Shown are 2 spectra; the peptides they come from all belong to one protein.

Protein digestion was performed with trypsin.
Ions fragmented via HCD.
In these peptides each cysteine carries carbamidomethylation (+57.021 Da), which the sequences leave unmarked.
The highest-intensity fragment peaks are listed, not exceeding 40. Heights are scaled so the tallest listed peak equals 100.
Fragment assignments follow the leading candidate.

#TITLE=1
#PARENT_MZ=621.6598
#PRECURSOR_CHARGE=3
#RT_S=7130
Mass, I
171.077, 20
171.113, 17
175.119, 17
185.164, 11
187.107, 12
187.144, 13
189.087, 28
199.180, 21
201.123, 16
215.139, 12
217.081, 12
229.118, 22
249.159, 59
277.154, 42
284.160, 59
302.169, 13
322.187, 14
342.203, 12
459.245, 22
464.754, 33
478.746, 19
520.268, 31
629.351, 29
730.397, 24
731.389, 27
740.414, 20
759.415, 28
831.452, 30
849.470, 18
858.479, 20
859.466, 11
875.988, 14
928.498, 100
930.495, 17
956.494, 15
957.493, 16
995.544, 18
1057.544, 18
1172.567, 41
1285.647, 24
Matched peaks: 175.12 -> y1 +R; 322.19 -> y2 +F; 459.25 -> y3 +H; 629.35 -> y5 +GL; 730.40 -> y6 +T; 831.45 -> y7 +T; 928.50 -> y8 +P; 464.75 -> y8²⁺; 1057.54 -> y9 +E; 1172.57 -> y10 +D; 1285.65 -> y11 +L; 189.09 -> b2 +ST; 302.17 -> b3 +L; 520.27 -> y9-H2O²⁺; 171.08 -> b2-H2O; 284.16 -> b3-H2O; 171.11 -> int GL; 187.14 -> int TL-CO; 201.12 -> int LD-CO; 215.14 -> int TL; 229.12 -> int LD; 249.16 -> int LY-CO; 277.15 -> int LY; 342.20 -> int ILD
Match: STLYILDEPTTGLHFR
Certainty: firm
Lower-ranked matches: none found

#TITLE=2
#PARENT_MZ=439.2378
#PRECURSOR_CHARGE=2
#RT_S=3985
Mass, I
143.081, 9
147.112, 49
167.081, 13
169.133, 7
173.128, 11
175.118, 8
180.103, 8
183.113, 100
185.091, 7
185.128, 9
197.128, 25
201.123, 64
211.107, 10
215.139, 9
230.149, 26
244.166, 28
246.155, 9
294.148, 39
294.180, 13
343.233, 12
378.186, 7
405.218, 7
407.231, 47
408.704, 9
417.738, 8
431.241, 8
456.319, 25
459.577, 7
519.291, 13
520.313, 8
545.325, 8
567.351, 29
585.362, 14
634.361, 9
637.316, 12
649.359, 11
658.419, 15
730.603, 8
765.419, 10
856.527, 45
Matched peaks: 147.11 -> y1 +K; 294.15 -> y2 +M[Oxidation]; 407.23 -> y3 +L; 520.31 -> y4 +L; 649.36 -> y5 +E; 230.15 -> y2-CH4SO; 343.23 -> y3-CH4SO; 456.32 -> y4-CH4SO; 585.36 -> y5-CH4SO; 211.11 -> b2-H2O; 201.12 -> a2
Match: EVELLM[Oxidation]K
Certainty: firm
Lower-ranked matches: none found

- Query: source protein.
  UvrABC system protein A (B9G79_17500, A0A1Z3NCS7, Bdellovibrio bacteriovorus).

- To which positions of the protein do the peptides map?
  STLYILDEPTTGLHFR (887-902), EVELLMK (903-909).

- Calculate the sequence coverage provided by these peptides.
  The peptides cover 23 of the 982 residues, i.e. 2%.